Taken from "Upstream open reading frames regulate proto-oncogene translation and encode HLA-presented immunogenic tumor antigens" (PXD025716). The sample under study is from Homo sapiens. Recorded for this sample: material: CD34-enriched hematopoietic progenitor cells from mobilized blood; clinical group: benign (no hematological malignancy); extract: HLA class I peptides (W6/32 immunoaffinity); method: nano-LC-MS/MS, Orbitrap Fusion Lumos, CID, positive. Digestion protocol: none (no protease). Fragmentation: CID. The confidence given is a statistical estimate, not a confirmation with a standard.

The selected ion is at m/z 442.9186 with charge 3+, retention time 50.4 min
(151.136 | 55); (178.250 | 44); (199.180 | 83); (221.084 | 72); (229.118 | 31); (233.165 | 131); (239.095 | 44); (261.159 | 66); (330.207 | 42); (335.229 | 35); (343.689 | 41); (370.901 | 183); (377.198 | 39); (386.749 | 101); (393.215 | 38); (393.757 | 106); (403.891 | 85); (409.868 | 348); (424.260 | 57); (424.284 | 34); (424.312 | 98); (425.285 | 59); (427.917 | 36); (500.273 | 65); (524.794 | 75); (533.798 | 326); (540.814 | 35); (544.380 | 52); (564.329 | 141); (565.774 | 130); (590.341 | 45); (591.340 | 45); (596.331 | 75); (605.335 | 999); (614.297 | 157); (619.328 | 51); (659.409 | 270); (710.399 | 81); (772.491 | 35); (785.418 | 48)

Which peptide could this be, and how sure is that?
FLVHNVKELEV
Match confidence: near certain, 99%
Other possibilities: none

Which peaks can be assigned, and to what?
229.118 [y2-18] | 233.165 [a2] | 261.159 [b2] | 500.273 [internal-KELE] | 524.794 [y9-18^2] | 533.798 [y9^2] | 540.814 [b9^2] | 590.341 [y10^2] | 596.331 [b10-18^2] | 605.335 [b10^2] | 710.399 [b6]